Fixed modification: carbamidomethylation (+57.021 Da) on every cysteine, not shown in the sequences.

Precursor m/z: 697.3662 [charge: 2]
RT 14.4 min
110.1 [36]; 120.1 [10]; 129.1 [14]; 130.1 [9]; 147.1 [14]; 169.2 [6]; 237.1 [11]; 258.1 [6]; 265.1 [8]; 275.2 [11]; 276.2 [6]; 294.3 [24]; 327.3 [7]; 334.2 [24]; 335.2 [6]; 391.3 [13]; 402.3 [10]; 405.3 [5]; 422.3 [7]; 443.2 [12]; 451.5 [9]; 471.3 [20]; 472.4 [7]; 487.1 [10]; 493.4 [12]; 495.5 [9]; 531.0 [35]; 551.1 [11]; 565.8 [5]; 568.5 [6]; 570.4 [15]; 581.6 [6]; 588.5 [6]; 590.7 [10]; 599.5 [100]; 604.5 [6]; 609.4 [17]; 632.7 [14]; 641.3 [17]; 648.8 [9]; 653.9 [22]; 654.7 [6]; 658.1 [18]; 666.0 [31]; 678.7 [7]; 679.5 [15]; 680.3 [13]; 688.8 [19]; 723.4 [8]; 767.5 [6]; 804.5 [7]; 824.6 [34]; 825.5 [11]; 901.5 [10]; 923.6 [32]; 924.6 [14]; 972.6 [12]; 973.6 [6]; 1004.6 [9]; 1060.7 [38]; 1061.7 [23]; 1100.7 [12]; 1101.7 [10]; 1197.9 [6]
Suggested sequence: PVHHVTTEAQFK, probability 99%
Explained intensity: 66%
From protein: Thioredoxin (TGME49_293870, A0A125YIY3)
Protein positions: 2-13
Organism: Toxoplasma gondii
Observed mass: 1392.718 Da
Assigned peaks:
m/z 110.1: Imm-H
m/z 120.1: Imm-F
m/z 129.1: y(1)-H2O
m/z 147.1: y(1)
m/z 169.2: a(2)
m/z 294.3: y(2)
m/z 334.2: b(3)
m/z 405.3: y(3)-NH3
m/z 422.3: y(3)
m/z 443.2: a(4)
m/z 451.5: b(8)^2+
m/z 471.3: b(4)
m/z 472.4: b(4) iso1
m/z 487.1: b(9)^2+
m/z 493.4: y(4)
m/z 531.0: y(9)^2+
m/z 551.1: b(10)^2+
m/z 570.4: b(5)
m/z 599.5: y(10)^2+
m/z 604.5: y(5)-H2O
m/z 688.8: p-H2O^2+
m/z 723.4: y(6)
m/z 824.6: y(7)
m/z 825.5: y(7) iso1
m/z 901.5: b(8)
m/z 923.6: y(8)
m/z 924.6: y(8) iso1
m/z 972.6: b(9)
m/z 973.6: b(9) iso1
m/z 1060.7: y(9)
m/z 1061.7: y(9) iso1
m/z 1100.7: b(10)
m/z 1101.7: b(10) iso1
m/z 1197.9: y(10)

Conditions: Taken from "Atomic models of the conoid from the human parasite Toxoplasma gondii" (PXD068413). Organism(s): Toxoplasma gondii. The protein sample was treated with trypsin for digestion. Acquisition instrument: Orbitrap Eclipse. Fragment tolerance: 0.5 m/z.